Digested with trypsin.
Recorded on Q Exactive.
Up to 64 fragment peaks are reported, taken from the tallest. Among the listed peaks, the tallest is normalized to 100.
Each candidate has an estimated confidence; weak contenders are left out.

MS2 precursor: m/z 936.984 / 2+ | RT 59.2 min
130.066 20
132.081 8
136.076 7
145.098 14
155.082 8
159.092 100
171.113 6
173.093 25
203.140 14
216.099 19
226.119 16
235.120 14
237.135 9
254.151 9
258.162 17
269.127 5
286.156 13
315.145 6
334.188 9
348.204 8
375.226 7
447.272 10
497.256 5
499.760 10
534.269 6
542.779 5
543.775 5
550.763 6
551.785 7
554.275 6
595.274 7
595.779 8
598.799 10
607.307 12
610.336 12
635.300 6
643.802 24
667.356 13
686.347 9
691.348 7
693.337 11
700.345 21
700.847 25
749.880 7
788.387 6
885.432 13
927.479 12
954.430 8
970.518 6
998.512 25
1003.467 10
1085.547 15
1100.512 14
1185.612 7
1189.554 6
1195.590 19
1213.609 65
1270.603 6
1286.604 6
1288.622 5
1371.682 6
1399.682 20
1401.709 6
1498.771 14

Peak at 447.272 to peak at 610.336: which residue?
They sit 163.064 apart, and that matches tyrosine (Y) (residue mass 163.063).

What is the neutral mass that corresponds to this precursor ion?
Taking the proton mass 1.00728 off the m/z and then multiplying by 2 gives 1871.953 Da.

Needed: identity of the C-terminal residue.
Leucine or isoleucine (L/I)

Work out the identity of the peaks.
136.076  Y immonium
145.098  int AT-CO
155.082  int GP
159.092  W immonium
171.113  int VA
173.093  int AT
203.140  y2
216.099  int SQ
235.120  int PH
237.135  int HV
258.162  int WV-CO
286.156  int WV
315.145  int QW
334.188  int PHV
348.204  b3
375.226  y4
447.272  b4
497.256  int PHVY
499.760  b9 2+
534.269  b10-H2O 2+
554.275  int PHVYG
598.799  b11-NH3 2+
607.307  b11 2+
610.336  b5
667.356  b6
691.348  b12-H2O 2+
700.345  b12 2+
700.847  b12 2+ iso1
749.880  b13 2+
927.479  b8
970.518  a9
998.512  b9
1085.547  b10
1185.612  a11
1195.590  b11-H2O
1213.609  b11
1371.682  a12
1399.682  b12

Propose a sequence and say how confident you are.
LPHVYGPYASQWVATAL
Confidence: confident, 99%

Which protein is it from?
NAD-dependent epimerase/dehydratase domain-containing protein (FUG_LOCUS257649, A0A2H3FTY9, Gibberella zeae), residues 176 to 192.

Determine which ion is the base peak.
m/z 159.092 is due to W immonium, that is, the immonium ion of tryptophan.